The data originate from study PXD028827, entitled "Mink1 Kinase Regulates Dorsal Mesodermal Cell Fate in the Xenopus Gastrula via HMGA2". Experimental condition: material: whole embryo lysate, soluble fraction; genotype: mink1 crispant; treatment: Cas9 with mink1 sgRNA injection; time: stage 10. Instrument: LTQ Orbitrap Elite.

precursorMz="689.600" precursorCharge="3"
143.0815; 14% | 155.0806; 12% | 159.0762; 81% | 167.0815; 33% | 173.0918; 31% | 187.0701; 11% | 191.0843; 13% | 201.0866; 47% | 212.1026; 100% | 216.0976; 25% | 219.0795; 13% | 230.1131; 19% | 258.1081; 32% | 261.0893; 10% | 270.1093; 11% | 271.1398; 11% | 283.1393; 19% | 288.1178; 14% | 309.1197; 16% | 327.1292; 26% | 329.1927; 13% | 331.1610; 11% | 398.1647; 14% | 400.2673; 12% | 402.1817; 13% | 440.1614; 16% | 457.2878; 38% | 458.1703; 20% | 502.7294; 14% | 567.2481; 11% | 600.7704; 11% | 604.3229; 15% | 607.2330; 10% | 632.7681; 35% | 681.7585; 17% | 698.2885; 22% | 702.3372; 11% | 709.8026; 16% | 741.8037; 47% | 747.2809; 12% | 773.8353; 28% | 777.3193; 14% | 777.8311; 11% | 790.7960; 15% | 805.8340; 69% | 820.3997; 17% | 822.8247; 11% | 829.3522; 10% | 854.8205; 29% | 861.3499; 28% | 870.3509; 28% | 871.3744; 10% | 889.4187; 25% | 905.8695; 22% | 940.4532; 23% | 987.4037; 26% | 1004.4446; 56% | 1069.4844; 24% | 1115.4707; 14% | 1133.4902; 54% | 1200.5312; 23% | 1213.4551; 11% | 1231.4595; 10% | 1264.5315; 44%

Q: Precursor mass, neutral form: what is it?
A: Applying (m/z − 1.00728) × 3 yields 2065.778 Da.

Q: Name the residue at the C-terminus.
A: That is lysine (K).

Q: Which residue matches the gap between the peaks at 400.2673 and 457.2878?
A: Observed difference: 57.0205. Matching residue: glycine (G). Residue mass: 57.0215.

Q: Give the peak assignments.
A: 400.2673 (y3+), 457.2878 (y4+), 604.3229 (y5+), 820.3997 (y7+), 987.4037 (y8+), 1231.4595 (y10+), 681.7585 (y11++), 747.2809 (y12++), 790.7960 (y13++), 854.8205 (y15++), 159.0762 (b2+), 230.1131 (b3+), 889.4187 (y8-H3PO4+), 1004.4446 (y9-H3PO4+), 502.7294 (y9-H3PO4++), 1133.4902 (y10-H3PO4+), 1213.4551 (y10-H2O+), 567.2481 (y10-H3PO4++), 607.2330 (y10-H2O++), 1264.5315 (y11-H3PO4+), 632.7681 (y11-H3PO4++), 698.2885 (y12-H3PO4++), 741.8037 (y13-H3PO4++), 777.3193 (y14-H3PO4++), 805.8340 (y15-H3PO4++), 822.8247 (y15-CH4SO++), 870.3509 (y16-H3PO4++), 905.8695 (y17-H3PO4++), 212.1026 (b3-H2O+), 398.1647 (b5-H2O+), 155.0806 (internal GP), 173.0918 (internal AE-CO), 187.0701 (internal EG), 191.0843 (internal SM-CO), 201.0866 (internal AE), 216.0976 (internal GAS), 219.0795 (internal SM), 258.1081 (internal AEG), 261.0893 (internal ME), 270.1093 (internal SAE-H2O), 288.1178 (internal SAE), 777.8311 (y14-H3PO4++ M+1)

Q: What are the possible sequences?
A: ASAEGASMMEDS(+79.97)SEM(+15.99)GPRK
Confidence in the match: fairly high, 95%
Other possibilities: ASAEGASMMEDSS(+79.97)EM(+15.99)GPRK (very low, 5%)
The fragments leave the site open.

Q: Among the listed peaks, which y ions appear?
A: y3, y4, y5, y7, y8, y10, y11, y12, y13 and y15.

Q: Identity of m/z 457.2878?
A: m/z 457.2878 is labelled y4+, which refers to the last 4 residues (GPRK), charge 1+.

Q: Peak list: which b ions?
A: b2 and b3.